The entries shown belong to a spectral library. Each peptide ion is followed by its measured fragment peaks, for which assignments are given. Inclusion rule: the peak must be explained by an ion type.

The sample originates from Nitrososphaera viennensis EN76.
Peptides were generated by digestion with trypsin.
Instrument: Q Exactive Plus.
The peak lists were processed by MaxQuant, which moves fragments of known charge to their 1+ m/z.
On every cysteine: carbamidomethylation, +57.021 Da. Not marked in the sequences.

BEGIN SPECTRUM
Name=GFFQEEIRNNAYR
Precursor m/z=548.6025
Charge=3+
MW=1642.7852
    m/z (Th)         Int.   annotation
--------------------------------------
     120.081          100        Imm-F
     136.075            3        Imm-Y
     175.119           10           y1
     177.102           52           a2
     205.097            9           b2
     276.134            6       int FQ
     338.181            1           y2
     397.207            1         y6^2
     453.750           10         y7^2
     637.305            2           y5
     637.815            4     y10-18^2
     776.374            1        y6-17
    1035.527            5           y8
    1146.564            5        y9-18
    1147.551            2        y9-17
    1164.575           20           y9
    1275.610           12       y10-17
    1292.636           28          y10
    1439.703           49          y11
END SPECTRUM
Certainty: high